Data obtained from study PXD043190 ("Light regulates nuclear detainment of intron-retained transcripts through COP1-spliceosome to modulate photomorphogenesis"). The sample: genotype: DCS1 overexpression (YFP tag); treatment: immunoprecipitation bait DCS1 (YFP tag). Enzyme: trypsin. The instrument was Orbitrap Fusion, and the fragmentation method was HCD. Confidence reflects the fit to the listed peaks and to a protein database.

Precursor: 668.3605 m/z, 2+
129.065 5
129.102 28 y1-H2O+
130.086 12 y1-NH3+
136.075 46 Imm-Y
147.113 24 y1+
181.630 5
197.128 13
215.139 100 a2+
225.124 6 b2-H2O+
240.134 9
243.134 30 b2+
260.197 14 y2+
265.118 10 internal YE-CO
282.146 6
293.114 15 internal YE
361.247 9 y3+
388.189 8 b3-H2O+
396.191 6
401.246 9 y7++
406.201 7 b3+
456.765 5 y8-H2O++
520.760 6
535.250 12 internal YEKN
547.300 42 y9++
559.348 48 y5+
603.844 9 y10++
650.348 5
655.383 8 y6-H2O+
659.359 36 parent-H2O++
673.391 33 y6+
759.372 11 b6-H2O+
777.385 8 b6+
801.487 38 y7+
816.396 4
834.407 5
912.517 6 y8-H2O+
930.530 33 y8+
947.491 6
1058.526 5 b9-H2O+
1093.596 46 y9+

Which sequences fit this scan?
EIYEKNPTTIK
Assignment confidence: 99%

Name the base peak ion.
mz=215.139; ion=a2+; description=the first 2 residues (EI), charge 1+, minus CO

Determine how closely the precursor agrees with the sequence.
Theory gives m/z 668.3614; the error is then -1.3 ppm.

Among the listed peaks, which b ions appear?
b2, b3 and b6.